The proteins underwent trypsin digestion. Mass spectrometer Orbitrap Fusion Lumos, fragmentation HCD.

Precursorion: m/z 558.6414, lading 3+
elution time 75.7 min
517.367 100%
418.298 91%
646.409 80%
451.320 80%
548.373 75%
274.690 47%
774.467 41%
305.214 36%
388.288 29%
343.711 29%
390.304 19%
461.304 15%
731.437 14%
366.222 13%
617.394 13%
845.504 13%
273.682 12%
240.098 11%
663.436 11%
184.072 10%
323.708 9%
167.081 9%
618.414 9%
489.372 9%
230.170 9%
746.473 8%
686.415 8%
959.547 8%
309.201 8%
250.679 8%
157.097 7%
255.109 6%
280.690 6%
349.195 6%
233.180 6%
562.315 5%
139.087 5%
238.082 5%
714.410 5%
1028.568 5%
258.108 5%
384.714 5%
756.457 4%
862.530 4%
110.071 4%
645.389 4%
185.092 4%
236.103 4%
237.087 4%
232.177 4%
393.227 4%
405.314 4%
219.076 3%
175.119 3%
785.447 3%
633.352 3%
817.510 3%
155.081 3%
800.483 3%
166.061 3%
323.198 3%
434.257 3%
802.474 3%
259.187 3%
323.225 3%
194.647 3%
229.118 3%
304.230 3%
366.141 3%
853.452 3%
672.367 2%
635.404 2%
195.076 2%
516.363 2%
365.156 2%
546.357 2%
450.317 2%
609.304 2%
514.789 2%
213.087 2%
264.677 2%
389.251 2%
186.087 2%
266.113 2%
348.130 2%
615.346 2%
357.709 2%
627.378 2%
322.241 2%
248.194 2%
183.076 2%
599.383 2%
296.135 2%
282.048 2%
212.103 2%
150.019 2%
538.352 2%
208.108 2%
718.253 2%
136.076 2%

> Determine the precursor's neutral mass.
Multiplying (m/z − 1.00728) by 3 gives a neutral mass of 1672.902 Da.

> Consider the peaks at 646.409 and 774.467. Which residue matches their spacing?
The separation is 128.058, consistent with glutamine (Q) at residue mass 128.059.

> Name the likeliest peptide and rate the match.
[TMTpro]-LVEQANS[Phospho]PK[TMTpro] (prob. 99%)

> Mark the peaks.
internal-AN at 186.09 | internal-VE at 229.12 | internal-EQ-H2O at 240.10 | internal-EQ at 258.11 | y2^2 at 274.69 | internal-NS[Phospho] at 282.05 | cleaved tag at 305.21 | y3-H3PO4^2 at 309.20 | y4-H3PO4^2 at 366.22 | a1 at 390.30 | b1 at 418.30 | y1 at 451.32 | a2 at 489.37 | b2 at 517.37 | y2 at 548.37 | y3-H3PO4 at 617.39 | a3 at 618.41 | b3 at 646.41 | y4-H3PO4 at 731.44 | a4 at 746.47 | b4-H2O at 756.46 | b4 at 774.47 | y5-H3PO4 at 802.47 | a5 at 817.51 | b5 at 845.50 | b6 at 959.55 | b7-H3PO4 at 1028.57

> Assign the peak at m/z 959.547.
m/z 959.547 is labelled b6, which refers to the first 6 residues (LVEQAN), charge 1+.

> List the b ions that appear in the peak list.
b1, b2, b3, b4, b5 and b6.

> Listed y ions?
y1 and y2.

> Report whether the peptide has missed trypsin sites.
Zero.